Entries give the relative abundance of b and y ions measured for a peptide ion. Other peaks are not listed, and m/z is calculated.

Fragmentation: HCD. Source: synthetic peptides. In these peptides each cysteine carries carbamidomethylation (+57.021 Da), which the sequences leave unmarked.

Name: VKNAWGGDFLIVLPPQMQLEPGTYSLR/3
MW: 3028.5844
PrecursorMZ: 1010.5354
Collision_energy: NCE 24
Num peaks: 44
175.12 8 y1
228.17 4 b2
288.20 5 y2
375.24 9 y3
397.21 14 y7(2+)
413.25 5 b4
538.30 9 y4
544.78 13 b10(2+)
599.33 13 b5
601.32 78 b11(2+)
647.83 3 y11(2+)
650.86 71 b12(2+)
656.35 6 b6
696.37 14 y6
707.40 23 b13(2+)
711.86 3 y12(2+)
713.37 4 b7
755.92 16 b14(2+)
760.38 25 y13(2+)
793.42 193 y7
808.91 999 y14(2+)
828.40 12 b8
865.45 65 y15(2+)
868.48 9 b16(2+)
914.98 5 y16(2+)
922.46 75 y8
934.00 7 b17(2+)
975.47 13 b9
998.03 8 b18(2+)
1035.55 46 y9
1054.57 9 b19(2+)
1088.55 47 b10
1119.09 11 b20(2+)
1163.61 36 y10
1187.63 12 y21(2+)
1201.64 76 b11
1294.65 26 y11
1300.70 98 b12
1413.79 267 b13
1422.70 6 y12
1519.76 55 y13
1616.81 178 y14
1729.89 11 y15
1828.96 3 y16

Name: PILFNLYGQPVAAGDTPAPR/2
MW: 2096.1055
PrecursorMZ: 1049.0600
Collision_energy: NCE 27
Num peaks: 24
175.12 63 y1
211.14 224 b2
272.17 64 y2
324.23 223 b3
440.26 94 y4
471.30 86 b4
541.31 220 y5
585.34 169 b5
656.34 39 y6
698.42 255 b6
713.36 103 y7
784.39 79 y8
855.43 175 y9
861.49 138 b7
918.51 73 b8
954.50 47 y10
1046.57 215 b9
1051.55 999 y11
1179.61 96 y12
1236.63 544 y13
1399.70 595 y14
1512.78 144 y15
1626.82 149 y16
1773.89 64 y17

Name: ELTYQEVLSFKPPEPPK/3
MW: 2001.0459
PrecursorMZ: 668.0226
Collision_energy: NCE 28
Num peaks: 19
147.11 96 y1
171.11 397 y3(2+)
243.13 235 b2
244.17 169 y2
341.22 668 y3
396.73 55 y7(2+)
513.78 209 y9(2+)
570.33 97 y10(2+)
619.86 196 y11(2+)
664.37 726 y6
684.38 674 y12(2+)
748.41 999 y13(2+)
792.46 98 y7
829.94 652 y14(2+)
880.47 986 y15(2+)
939.53 180 y8
1026.56 372 y9
1139.65 240 y10
1238.71 92 y11

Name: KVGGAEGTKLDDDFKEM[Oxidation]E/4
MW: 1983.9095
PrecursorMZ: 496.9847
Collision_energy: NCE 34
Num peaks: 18
148.06 999 y1
228.17 141 b2
295.10 93 y2
342.21 201 b4
350.15 44 y5(2+)
413.25 465 b5
471.27 57 b10(2+)
528.79 186 b11(2+)
542.29 214 b6
552.23 290 y4
564.28 156 b16(3+)
586.30 202 b12(2+)
599.31 61 b7
643.81 259 b13(2+)
699.30 166 y5
700.36 195 b8
781.40 62 b15(2+)
828.46 48 b9

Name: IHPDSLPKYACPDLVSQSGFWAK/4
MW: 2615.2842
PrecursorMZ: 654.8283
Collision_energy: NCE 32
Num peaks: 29
147.11 75 y1
218.15 99 y2
251.15 999 b2
332.18 14 b6(2+)
404.23 181 y3
428.21 13 b11(3+)
455.72 30 y8(2+)
463.23 24 b4
498.91 23 b13(3+)
505.26 11 y9(2+)
526.28 13 b9(2+)
550.26 84 b5
551.30 57 y4
561.80 36 y10(2+)
608.32 193 y5
641.82 221 b11(2+)
663.35 175 b6
667.84 24 y12(2+)
695.35 433 y6
747.86 355 y13(2+)
760.40 15 b7
783.37 33 y14(2+)
804.40 177 b14(2+)
823.41 124 y7
853.93 32 b15(2+)
910.44 566 y8
1009.51 114 y9
1033.50 45 b19(2+)
1122.59 34 y10

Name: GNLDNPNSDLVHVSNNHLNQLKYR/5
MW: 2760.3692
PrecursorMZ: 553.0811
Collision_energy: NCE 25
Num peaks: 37
172.07 999 b2
175.12 17 y1
285.16 235 b3
338.18 20 y2
357.87 20 y8(3+)
395.89 5 y9(3+)
400.18 111 b4
411.24 14 y6(2+)
462.91 17 y11(3+)
466.28 29 y3
467.78 76 y7(2+)
495.94 54 y12(3+)
514.23 82 b5
536.31 31 y8(2+)
541.62 301 y13(3+)
574.64 94 y14(3+)
579.36 11 y4
612.34 91 y15(3+)
650.35 19 y10(2+)
650.68 73 y16(3+)
679.69 219 y17(3+)
693.87 97 y11(2+)
707.42 10 y5
717.71 189 y18(3+)
743.40 87 y12(2+)
750.06 635 y19(3+)
788.07 77 y20(3+)
811.93 72 y13(2+)
821.46 42 y6
826.41 28 y21(3+)
861.46 21 y14(2+)
918.01 8 y15(2+)
934.55 9 y7
975.52 6 y16(2+)
1019.03 13 y17(2+)
1076.06 10 y18(2+)
1124.58 7 y19(2+)

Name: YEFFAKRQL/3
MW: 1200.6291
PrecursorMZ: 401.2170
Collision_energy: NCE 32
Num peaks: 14
132.10 28 y1
260.16 11 y2
272.68 35 y4(2+)
293.11 109 b2
308.20 153 y5(2+)
381.73 416 y6(2+)
416.26 237 y3
440.18 18 b3
455.27 233 y7(2+)
519.79 118 y8(2+)
544.36 428 y4
615.39 999 y5
762.46 567 y6
909.53 30 y7

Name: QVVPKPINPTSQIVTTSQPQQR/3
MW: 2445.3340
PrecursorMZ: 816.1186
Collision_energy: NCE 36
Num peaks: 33
175.12 176 y1
228.13 473 b2
264.65 14 y4(2+)
303.18 77 y2
327.20 215 b3
372.19 22 y6(2+)
424.26 28 b4
431.24 27 y3
528.29 884 y4
537.82 17 b10(2+)
552.35 18 b5
581.33 59 b11(2+)
645.36 24 b12(2+)
649.40 54 b6
656.35 183 y5
701.91 22 b13(2+)
743.38 428 y6
762.49 24 b7
844.43 437 y7
852.49 50 b16(2+)
876.53 78 b8
945.47 999 y8
1044.54 939 y9
1060.58 17 y19(2+)
1074.63 20 b10
1157.63 182 y10
1159.65 45 y21(2+)
1161.66 39 b11
1285.69 49 y11
1289.72 24 b12
1372.72 109 y12
1473.77 25 y13
1570.82 39 y14

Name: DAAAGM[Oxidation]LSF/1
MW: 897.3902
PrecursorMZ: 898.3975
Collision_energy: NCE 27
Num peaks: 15
166.09 12 y1
187.07 37 b2
253.12 32 y2
258.11 210 b3
329.15 125 b4
366.20 129 y3
386.17 342 b5
513.24 131 y4
533.20 999 b6
570.26 141 y5
641.30 166 y6
646.29 521 b7
712.33 145 y7
733.32 246 b8
783.37 9 y8

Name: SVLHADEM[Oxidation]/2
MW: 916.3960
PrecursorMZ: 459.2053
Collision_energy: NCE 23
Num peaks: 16
166.05 738 y1
187.11 524 b2
295.10 104 y2
300.19 31 b3
366.16 19 y6(2+)
376.68 57 b7(2+)
410.12 23 y3
415.69 25 y7(2+)
437.25 106 b4
481.16 70 y4
508.29 86 b5
618.22 93 y5
623.31 483 b6
731.30 999 y6
752.36 914 b7
830.37 23 y7

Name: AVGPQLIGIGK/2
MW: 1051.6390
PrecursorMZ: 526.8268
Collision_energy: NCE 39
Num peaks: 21
147.11 170 y1
171.11 418 b2
204.13 837 y2
228.13 109 b3
244.17 18 y5(2+)
317.22 175 y3
364.74 7 y7(2+)
374.24 999 y4
413.26 510 y8(2+)
441.77 61 y9(2+)
453.25 101 b5
487.32 658 y5
491.31 23 y10(2+)
566.33 180 b6
600.41 604 y6
679.41 93 b7
728.47 277 y7
736.44 20 b8
825.52 111 y8
882.54 321 y9
981.61 5 y10